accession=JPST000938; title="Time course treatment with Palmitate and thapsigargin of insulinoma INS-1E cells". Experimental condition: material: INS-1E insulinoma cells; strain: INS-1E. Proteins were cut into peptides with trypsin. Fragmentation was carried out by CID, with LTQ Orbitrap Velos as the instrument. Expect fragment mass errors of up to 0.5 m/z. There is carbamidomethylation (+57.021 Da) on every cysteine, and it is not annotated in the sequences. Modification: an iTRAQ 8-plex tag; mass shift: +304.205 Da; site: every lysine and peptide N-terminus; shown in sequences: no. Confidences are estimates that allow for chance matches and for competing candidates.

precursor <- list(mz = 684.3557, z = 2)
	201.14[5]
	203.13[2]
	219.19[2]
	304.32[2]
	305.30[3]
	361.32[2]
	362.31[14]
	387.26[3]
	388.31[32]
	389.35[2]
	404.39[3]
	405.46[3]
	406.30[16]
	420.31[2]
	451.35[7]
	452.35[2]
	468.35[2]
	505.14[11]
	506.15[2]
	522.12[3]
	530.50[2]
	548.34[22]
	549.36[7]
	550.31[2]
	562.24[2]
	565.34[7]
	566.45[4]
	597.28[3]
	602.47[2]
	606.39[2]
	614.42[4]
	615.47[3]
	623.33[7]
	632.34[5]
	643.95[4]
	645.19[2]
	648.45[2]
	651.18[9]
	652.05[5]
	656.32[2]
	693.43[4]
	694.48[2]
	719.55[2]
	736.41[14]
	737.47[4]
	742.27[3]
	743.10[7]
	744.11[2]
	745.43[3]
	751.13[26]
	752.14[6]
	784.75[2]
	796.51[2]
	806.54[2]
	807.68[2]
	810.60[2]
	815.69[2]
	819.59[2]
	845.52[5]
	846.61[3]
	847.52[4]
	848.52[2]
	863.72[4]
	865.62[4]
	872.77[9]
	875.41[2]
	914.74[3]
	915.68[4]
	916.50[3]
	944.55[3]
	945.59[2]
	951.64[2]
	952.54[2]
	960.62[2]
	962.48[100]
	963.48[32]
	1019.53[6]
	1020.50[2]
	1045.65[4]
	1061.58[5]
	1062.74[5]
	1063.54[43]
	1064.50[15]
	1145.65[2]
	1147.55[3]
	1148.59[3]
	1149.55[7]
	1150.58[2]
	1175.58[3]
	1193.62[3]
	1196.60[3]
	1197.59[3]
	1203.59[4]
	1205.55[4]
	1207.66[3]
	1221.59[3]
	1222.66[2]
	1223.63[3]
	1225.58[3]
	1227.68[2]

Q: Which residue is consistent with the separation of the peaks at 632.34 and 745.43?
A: That is a gap of 113.09, so it matches leucine or isoleucine (L/I) (residue mass 113.08).

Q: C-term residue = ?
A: That is arginine (R).

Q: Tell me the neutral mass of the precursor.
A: Taking the proton mass 1.00728 off the m/z and then multiplying by 2 gives 1366.697 Da.

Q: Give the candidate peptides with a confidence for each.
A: TPELTW(+31.99)ER
Conf.: high, 90%

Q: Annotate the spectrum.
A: 962.48 is y7, 963.48 is y7 iso1, 406.30 is b1, 736.41 is y5, 505.14 is y3-NH3, 623.33 is y4, 632.34 is b3, 737.47 is y5 iso1, 614.42 is b3-H2O, 847.52 is y6-H2O, 944.55 is y7-H2O, 745.43 is b4, 1193.62 is b7, 1175.58 is b7-H2O, 945.59 is y7-H2O iso1, 304.32 is y2, 848.52 is y6-H2O iso1, 506.15 is y3-NH3 iso1

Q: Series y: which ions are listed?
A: y2, y4, y5 and y7.

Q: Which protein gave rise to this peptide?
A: S-adenosylhomocysteine hydrolase-like protein 1 (Ahcyl1, B5DFN2, Rattus norvegicus), residues 364 to 371; number of other genes with the same peptide: 1.

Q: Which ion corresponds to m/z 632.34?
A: Ion b3 is the peak at m/z 632.34: the first 3 residues (TPE), charge 1+.

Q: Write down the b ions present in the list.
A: b1, b3, b4 and b7.